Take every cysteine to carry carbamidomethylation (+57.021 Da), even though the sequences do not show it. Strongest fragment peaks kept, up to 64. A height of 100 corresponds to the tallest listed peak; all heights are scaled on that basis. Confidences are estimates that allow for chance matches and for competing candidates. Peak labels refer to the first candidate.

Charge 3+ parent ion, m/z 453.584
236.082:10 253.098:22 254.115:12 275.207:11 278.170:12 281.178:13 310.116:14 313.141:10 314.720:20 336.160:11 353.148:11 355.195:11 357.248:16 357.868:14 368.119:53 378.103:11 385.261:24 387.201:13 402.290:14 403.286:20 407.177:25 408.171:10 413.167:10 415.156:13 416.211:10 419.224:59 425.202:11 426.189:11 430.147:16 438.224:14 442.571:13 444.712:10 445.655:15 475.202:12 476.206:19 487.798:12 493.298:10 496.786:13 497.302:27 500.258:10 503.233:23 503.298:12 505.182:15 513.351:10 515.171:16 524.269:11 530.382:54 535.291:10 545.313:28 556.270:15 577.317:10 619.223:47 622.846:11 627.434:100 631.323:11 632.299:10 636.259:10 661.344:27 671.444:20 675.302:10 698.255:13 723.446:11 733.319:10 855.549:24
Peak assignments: 402.29 y_3 +KVR, 530.38 y_4 +K, 627.43 y_5 +P, 855.55 y_7 +DL, 622.85 y_10++ +HDH, 619.22 b_5, 310.12 b_5++, 385.26 y_3-NH3, 513.35 y_4-NH3, 487.80 y_8-H2O++, 545.31 y_9-H2O++, 505.18 internal HDHD
Top hit: NHDHDLPKKVR
ID confidence: 0.99
Modifications: none; Explained intensity: 31%; Backbone bonds with an ion: 6 of 10; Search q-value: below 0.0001; Source protein: Large ribosomal subunit protein uL4 (rplD, Q57CQ9); Location: 95-105; Residues whose order the peaks leave open: H2-H4, K9-R11

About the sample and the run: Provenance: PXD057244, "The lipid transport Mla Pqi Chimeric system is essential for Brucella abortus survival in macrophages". The sample analysed here came from Brucella abortus. Experimental condition: material: cell lysate; extract: Strep-tag affinity pull-down of MpcA (MagStrep XT beads). Digest: trypsin. The data come from timsTOF Pro.